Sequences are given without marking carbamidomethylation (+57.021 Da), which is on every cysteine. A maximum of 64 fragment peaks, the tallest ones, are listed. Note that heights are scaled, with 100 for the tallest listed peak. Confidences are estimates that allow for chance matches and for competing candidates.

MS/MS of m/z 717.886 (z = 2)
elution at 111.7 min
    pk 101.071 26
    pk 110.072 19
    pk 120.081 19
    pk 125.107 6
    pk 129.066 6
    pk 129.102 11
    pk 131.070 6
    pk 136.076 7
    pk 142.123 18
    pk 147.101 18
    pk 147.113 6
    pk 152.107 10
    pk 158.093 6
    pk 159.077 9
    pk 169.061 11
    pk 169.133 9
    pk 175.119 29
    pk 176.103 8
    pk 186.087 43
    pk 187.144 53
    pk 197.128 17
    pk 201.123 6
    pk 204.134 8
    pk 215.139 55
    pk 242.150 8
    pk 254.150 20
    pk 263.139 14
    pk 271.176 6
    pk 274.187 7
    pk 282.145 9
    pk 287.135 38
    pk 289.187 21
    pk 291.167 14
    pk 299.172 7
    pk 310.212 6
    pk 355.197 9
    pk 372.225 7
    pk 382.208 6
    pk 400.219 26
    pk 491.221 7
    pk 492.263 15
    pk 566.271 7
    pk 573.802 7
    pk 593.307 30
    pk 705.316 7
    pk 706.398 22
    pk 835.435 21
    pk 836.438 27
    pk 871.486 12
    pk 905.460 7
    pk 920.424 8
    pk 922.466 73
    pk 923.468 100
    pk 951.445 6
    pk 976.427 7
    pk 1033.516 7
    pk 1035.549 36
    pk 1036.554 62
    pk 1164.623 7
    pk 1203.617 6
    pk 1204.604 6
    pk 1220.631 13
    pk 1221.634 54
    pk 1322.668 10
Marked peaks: y1 +R at 175.119, y2 +V at 274.187, y4 +SM at 492.263, y5 +T at 593.307, y6 +L at 706.398, y7 +E at 835.435, y8 +S at 922.466, y9 +L at 1035.549, y11 +GQ at 1220.631, b2 +LT at 215.139, b4 +GQ at 400.219, y1-NH3 at 158.093, b2-H2O at 197.128, b3-H2O at 254.150, b4-H2O at 382.208, a2 at 187.144, a4 at 372.225, internal-TGQ at 287.135, internal-GQL at 299.172, Q immonium at 101.071
Top hit: LTGQLSELTSMVR - almost certain, 99%
Mods: none
Formula: C60H107N17O21S
Matched intensity: 44%
Observed mass: 1433.757 Da
Order not fixed by the main ion series: L1-T2, G3-Q4, S10-M11

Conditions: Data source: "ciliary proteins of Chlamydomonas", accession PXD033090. Taxonomy: Chlamydomonas reinhardtii. The study asks how different transition zone proteins control the protein composition of cilia in Chlamydomonas reinhardtii. Cilia were isolated from wild type and three transition zone mutants (tctn1, cep290, nphp4) and profiled by label-free proteomics. Recorded for this sample: strain: 21gr (CC-1690, mt+); genotype: wild type; material: cilia. Digestion enzyme: trypsin. Instrument: Q Exactive HF (fragmentation by HCD).